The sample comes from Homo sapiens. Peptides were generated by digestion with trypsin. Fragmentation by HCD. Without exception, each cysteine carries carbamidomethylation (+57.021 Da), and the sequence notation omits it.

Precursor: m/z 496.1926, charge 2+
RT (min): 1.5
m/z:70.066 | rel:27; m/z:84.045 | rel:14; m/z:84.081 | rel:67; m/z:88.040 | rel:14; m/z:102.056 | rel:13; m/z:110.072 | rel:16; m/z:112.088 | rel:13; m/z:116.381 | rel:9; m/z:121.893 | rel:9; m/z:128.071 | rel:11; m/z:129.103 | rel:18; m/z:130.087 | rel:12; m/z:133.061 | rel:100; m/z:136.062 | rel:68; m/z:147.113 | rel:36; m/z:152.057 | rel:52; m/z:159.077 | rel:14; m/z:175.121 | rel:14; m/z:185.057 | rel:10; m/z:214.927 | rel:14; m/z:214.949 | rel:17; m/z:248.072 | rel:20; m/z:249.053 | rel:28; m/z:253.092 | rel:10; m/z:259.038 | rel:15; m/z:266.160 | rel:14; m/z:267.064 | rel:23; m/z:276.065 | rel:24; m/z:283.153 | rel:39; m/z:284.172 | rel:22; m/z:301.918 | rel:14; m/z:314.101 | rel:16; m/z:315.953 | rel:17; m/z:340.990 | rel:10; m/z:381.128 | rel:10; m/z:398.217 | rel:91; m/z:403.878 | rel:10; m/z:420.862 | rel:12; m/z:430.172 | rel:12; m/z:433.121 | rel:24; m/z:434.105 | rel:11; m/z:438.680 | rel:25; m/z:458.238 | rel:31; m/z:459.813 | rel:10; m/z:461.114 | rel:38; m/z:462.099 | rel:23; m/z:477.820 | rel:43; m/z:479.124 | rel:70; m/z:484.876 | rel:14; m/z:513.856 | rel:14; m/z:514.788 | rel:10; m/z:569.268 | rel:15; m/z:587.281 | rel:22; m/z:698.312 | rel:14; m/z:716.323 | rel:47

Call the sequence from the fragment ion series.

Since the precursor at m/z 496.1926 has charge 2+, its neutral mass is 990.371 Da.

y-ion series, C-terminus onward, starting at 19.018 (water plus a proton):
y1 147.113: +128.095 = K
y2 284.172: +137.059 = H
y4 458.238: +174.066 = a gap consistent with S + S
y5 587.281: +129.043 = E
y6 716.323: +129.042 = E
Between the last y ion and the whole peptide (MH+): 275.05 = possibly C(+57.02) + D (order not shown)

From these steps alone: {275.05}EE{174.066}HK.

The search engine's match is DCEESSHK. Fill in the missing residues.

DC[+57.0215] accounts for the 275.05 gap (calc. 275.058).
SS accounts for the 174.066 gap (calc. 174.064).
Peptide mass: 990.371 Da (calculated).

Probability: 99%
Peak labels: imm(E-18) = 84.05, imm(K-17) = 84.08, a1 = 88.04, imm(E) = 102.06, imm(H) = 110.07, y1-18 = 129.10, y1-17 = 130.09, y1 = 147.11, a2 = 248.07, y2-18 = 266.16, b2 = 276.07, y2 = 284.17, y7-17^2 = 430.17, y7^2 = 438.68, y4 = 458.24, y5-18 = 569.27, y5 = 587.28, y6-18 = 698.31, y6 = 716.32